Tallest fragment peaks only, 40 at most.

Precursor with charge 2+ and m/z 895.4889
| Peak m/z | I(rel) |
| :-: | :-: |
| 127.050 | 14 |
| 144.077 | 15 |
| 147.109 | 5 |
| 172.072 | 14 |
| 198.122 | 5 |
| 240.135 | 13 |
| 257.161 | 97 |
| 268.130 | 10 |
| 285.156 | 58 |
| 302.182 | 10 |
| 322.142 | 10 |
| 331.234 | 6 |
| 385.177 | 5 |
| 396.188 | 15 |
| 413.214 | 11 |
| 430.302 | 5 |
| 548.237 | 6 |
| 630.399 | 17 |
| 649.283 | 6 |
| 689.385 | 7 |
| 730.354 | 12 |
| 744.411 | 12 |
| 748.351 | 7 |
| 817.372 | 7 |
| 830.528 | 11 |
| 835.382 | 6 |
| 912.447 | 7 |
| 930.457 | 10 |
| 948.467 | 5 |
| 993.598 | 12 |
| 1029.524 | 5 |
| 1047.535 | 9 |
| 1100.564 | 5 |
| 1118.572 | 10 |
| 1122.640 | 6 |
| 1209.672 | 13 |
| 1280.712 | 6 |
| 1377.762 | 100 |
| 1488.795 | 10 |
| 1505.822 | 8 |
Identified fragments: 331.234: y3 +AIK, 430.302: y4 +V, 830.528: y8, 993.598: y9 +Y, 1122.640: y10 +E, 1209.672: y11 +S, 1280.712: y12 +A, 1377.762: y13 +P, 689.385: y13++, 1505.822: y14 +Q, 172.072: b1 +(cam)-N, 285.156: b2 +L, 413.214: b3 +Q, 1488.795: y14-NH3, 744.411: y14-H2O++, 268.130: b2-NH3, 396.188: b3-NH3, 144.077: a1, 257.161: a2, 548.237: int. PASEY, 649.283: int. PASEYT
Assignment: (cam)-NLQPASEYTVSLVAIK (leaning, 75%)
Measured neutral mass: 1788.963 Da

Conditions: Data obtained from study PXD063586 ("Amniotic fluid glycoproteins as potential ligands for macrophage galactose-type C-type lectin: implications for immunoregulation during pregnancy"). The origin of the sample is Homo sapiens. Proteins were proteolysed with trypsin. Data were collected on Orbitrap Exploris 480.